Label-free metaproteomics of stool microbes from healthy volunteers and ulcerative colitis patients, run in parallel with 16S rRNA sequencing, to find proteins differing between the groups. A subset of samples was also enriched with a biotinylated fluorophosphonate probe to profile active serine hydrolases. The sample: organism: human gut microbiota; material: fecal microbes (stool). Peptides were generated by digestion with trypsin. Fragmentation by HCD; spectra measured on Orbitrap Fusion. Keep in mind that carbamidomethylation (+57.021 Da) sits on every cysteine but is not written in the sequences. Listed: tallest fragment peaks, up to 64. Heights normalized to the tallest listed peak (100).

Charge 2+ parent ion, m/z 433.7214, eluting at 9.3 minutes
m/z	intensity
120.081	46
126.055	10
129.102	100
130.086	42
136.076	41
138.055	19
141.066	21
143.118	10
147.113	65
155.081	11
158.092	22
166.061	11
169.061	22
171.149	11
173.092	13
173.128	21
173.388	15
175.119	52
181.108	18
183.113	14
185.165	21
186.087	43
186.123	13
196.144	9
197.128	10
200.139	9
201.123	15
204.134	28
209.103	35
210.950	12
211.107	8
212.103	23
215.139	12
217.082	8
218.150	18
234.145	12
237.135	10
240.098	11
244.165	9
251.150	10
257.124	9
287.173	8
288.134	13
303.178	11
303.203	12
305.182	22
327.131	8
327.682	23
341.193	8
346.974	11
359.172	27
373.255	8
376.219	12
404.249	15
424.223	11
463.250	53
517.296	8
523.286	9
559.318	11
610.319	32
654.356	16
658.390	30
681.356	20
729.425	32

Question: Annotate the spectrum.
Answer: imm F at 120.081 | y1-H2O at 129.102 | y1-NH3 at 130.086 | y1 at 147.113 | a2 at 158.092 | b2-NH3 at 169.061 | b2 at 186.087 | y2-H2O at 200.139 | y2-NH3 at 201.123 | y2 at 218.150 | b3-NH3 at 240.098 | b3 at 257.124 | y3-H2O at 287.173 | y3 at 305.182 | y4 at 376.219 | y5 at 463.250 | y6 at 610.319 | y7 at 681.356

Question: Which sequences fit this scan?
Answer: ANAFSASAK [near certain]